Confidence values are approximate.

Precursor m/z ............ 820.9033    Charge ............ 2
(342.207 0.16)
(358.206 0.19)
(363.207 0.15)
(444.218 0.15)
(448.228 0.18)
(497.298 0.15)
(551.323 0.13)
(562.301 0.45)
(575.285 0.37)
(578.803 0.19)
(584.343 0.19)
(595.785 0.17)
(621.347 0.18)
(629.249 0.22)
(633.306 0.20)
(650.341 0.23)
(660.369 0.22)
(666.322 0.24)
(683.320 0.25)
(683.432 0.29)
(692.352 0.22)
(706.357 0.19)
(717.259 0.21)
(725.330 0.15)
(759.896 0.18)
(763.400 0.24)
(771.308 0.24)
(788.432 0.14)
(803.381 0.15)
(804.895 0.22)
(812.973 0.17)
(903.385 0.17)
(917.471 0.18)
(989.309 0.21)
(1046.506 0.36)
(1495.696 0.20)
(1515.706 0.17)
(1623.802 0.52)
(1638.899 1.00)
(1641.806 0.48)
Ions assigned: 363.207 b3; 666.322 b11(2+); 683.320 y11(2+); 788.432 y6; 917.471 y7; 1046.506 y8; 1495.696 y12-17
First choice: KFSTMEELVEHYK
Match confidence: confident
Next best: none
PTMs: none; Chemical formula: C74H113N17O23S; Theoretical neutral mass: 1639.7916 Da; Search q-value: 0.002; Protein's organism: Homo sapiens; Measured neutral mass: 1639.792 Da

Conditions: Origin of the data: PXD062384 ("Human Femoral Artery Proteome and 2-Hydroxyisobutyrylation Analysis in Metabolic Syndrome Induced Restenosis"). Sample from Homo sapiens. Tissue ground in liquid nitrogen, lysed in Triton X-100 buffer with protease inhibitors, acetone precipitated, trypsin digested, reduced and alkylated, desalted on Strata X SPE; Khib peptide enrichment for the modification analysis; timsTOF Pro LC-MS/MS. The protease used was trypsin. Instrument | timsTOF Pro. The peak lists were processed by MaxQuant, which moves fragments of known charge to their 1+ m/z.